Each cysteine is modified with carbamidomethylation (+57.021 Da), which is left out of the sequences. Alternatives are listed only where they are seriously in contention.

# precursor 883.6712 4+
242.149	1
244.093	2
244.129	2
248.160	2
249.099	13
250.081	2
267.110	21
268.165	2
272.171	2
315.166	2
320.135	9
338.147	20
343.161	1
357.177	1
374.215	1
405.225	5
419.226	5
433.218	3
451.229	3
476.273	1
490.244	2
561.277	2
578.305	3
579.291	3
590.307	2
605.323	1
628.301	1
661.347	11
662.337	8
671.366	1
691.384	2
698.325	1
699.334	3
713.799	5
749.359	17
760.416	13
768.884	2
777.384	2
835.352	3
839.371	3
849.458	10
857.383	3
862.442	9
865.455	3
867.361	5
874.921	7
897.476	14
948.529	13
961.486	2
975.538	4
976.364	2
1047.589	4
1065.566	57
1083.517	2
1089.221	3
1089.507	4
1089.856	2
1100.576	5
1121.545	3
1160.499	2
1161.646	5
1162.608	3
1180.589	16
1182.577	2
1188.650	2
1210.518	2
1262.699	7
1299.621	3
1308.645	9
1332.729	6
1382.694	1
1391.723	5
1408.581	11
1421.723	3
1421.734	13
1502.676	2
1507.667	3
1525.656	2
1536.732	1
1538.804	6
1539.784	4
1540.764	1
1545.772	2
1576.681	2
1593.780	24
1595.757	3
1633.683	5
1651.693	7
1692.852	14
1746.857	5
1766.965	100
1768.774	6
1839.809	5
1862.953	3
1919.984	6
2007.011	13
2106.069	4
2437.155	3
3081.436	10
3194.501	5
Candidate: EHALGAYDTHDTDVSGVAVGDLQDPAHVANAMVR
Posterior probability: 99%
Other possibilities: none found
Error: +2.0 ppm | Matched intensity: 55% | Precursor neutral mass: 3530.656 Da
Identified fragments:
| m/z | ion |
|---|---|
| 1065.57 | y10 |
| 1593.78 | y15 |
| 267.11 | b2 |
| 338.15 | b3 |
| 1180.59 | y11 |
| 897.48 | y8 |
| 1692.85 | y16 |
| 760.42 | y7 |
| 249.10 | b2-H2O |
| 2007.01 | y20 |
| 1421.73 | y13 |
| 1408.58 | b13-H2O |
| 661.35 | y6 |
| 3081.44 | y30 |
| 320.14 | b3-H2O |
| 1308.65 | y12 |
| 1651.69 | b16-H2O |
| 1919.98 | y19 |
| 1768.77 | b17 |
| 3194.50 | y31 |
| 1746.86 | y17-NH3 |
| 405.23 | y3 |
| 713.80 | b13(2+) |
| 1839.81 | b18 |
| 2106.07 | y21 |
| 2437.16 | y24 |
| 451.23 | b4 |
| 1862.95 | y18 |
| 857.38 | b8 |
| 835.35 | b16(2+) |
| 1507.67 | b14-H2O |
| 433.22 | b4-H2O |
| 839.37 | b8-H2O |
| 579.29 | b6 |
| 768.88 | y14(2+) |
| 1525.66 | b14 |
| 244.13 | internal-VSG |
| 1210.52 | b11 |
| 490.24 | b5-H2O |
| 590.31 | y5 |
| 561.28 | b6-H2O |
| 315.17 | internal-SGVA |
| 244.09 | internal-QD |
| 343.16 | internal-AVGD |
| 242.15 | internal-LQ |
| 357.18 | internal-DLQ |
| 476.27 | y4 |

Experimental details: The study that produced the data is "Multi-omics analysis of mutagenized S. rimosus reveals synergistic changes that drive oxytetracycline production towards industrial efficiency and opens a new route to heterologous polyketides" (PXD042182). Taxon: Streptomyces rimosus subsp. rimosus. Experimental condition: material: cells. The digesting enzyme was trypsin. The mass spectrometer was Q Exactive HF. The peak lists were processed by MaxQuant, which moves fragments of known charge to their 1+ m/z.